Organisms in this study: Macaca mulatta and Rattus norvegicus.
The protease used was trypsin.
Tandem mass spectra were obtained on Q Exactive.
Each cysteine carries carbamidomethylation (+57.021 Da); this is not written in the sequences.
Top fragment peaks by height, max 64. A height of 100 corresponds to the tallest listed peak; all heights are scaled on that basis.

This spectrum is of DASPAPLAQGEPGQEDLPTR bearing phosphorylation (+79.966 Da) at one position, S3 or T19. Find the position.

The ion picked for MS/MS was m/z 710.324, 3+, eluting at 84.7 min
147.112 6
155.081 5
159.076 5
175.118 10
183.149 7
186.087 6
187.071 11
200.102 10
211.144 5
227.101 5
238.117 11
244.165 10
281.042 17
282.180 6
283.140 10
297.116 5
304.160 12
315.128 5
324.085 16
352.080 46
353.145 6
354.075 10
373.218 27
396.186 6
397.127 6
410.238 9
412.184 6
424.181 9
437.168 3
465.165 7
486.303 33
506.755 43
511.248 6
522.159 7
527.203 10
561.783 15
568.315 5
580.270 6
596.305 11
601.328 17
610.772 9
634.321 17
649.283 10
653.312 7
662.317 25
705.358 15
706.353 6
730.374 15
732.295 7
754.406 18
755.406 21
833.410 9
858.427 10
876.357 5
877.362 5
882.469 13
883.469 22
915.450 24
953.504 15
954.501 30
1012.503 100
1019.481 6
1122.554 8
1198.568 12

Judged by y4 at 486.303, y9(2+) at 506.755 and y9 at 1012.503, the fit is to S3 and not to T19. The modified residue is S3: DAS[+79.9663]PAPLAQGEPGQEDLPTR.

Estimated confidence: almost certain
Assigned peaks: 175.12 is y1; 373.22 is y3; 486.30 is y4; 601.33 is y5; 730.37 is y6; 858.43 is y7; 915.45 is y8; 1012.50 is y9; 506.76 is y9(2+); 1198.57 is y11; 187.07 is b2; 522.16 is b5; 732.30 is b7; 353.15 is b4-98; 424.18 is b5-98; 634.32 is b7-98; 705.36 is b8-98; 833.41 is b9-98; 1019.48 is b11-98; 159.08 is a2; 155.08 is int PG; 183.15 is int PL-28; 186.09 is int QG; 200.10 is int AQ; 211.14 is int PL; 227.10 is int EP; 282.18 is int APL; 283.14 is int PGQ; 297.12 is int QGE-18; 315.13 is int QGE; 410.24 is int PLAQ; 412.18 is int QGEP; 596.31 is int PLAQGE